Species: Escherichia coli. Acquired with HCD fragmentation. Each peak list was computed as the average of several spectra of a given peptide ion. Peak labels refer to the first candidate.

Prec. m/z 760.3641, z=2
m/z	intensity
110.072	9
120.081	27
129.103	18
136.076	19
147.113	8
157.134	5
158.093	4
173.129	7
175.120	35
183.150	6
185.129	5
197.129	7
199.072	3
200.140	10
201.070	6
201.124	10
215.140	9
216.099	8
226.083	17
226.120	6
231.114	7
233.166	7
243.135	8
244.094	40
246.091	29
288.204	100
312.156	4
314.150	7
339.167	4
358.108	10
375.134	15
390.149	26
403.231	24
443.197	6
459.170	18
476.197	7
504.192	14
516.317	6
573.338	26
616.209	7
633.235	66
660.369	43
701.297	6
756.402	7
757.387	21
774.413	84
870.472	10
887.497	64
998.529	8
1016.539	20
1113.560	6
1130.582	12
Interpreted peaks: 175.120 y1 +R, 288.204 y2 +L, 403.231 y3 +D, 516.317 y4 +L, 573.338 y5 +G, 660.369 y6 +S, 774.413 y7 +N, 887.497 y8 +L, 1016.539 y9 +E, 1130.582 y10 +N, 390.149 b3 +Q(pyro)FM, 504.192 b4 +N, 633.235 b5 +E, 158.093 y1-NH3, 756.402 y7-H2O, 757.387 y7-NH3, 870.472 y8-NH3, 998.529 y9-H2O, 1113.560 y10-NH3, 616.209 b5-NH3, 231.114 a2, 476.197 a4, 215.140 int EL-CO, 216.099 int NE-CO, 226.083 int NE-H2O, 243.135 int EL, 244.094 int NE, 246.091 int MN, 375.134 int MNE, 120.081 imm(F)
Proposed peptide: Q(pyro)FMNELNSGLDLR [very strong]
Formula: C65H102N18O22S; Protein's organism: Escherichia coli